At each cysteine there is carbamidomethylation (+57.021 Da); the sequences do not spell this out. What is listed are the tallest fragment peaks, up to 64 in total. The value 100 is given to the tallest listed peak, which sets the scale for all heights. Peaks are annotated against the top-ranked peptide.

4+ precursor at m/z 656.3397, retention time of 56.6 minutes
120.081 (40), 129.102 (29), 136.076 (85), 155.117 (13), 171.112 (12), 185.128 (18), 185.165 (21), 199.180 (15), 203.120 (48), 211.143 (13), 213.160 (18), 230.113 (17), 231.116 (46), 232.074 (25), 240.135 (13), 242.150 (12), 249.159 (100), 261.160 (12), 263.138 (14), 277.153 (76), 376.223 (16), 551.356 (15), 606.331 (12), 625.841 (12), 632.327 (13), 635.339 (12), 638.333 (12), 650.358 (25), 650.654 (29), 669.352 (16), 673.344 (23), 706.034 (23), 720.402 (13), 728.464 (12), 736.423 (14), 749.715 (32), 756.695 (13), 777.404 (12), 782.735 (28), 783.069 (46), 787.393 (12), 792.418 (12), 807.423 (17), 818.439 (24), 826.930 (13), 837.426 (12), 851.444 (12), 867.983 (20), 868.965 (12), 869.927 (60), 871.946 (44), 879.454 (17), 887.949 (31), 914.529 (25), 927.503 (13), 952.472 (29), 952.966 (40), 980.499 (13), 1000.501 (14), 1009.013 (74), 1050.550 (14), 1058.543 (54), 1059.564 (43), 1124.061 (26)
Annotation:
m/z 120.081: immonium F
m/z 129.102: y1-H2O
m/z 136.076: immonium Y
m/z 185.165: internal VL-CO
m/z 203.120: internal VM-CO
m/z 213.160: internal VL
m/z 231.116: internal VM
m/z 249.159: a2
m/z 263.138: internal YV
m/z 277.153: b2
m/z 376.223: b3
m/z 551.356: y4
m/z 606.331: b5
m/z 706.034: y17(3+)
m/z 749.715: y18(3+)
m/z 782.735: y19(3+)
m/z 783.069: y19(3+) M+1
m/z 887.949: y14(2+)
m/z 914.529: y7
m/z 952.472: y15(2+)
m/z 1000.501: y16-NH3(2+)
m/z 1009.013: y16(2+)
m/z 1058.543: y17(2+)
m/z 1124.061: y18(2+)
Match: IYVMVLENANHNFYSYILKYK - highly likely
Modified residues: none
Chemical formula: C125H184N28O32S
Calculated monoisotopic mass: 2621.3352 Da
Mass error: -2.1 ppm
Backbone bonds with an ion: 8 of 20
Measured neutral mass: 2621.330 Da

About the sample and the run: Fragmented by HCD. These are synthetic peptides, not a digest.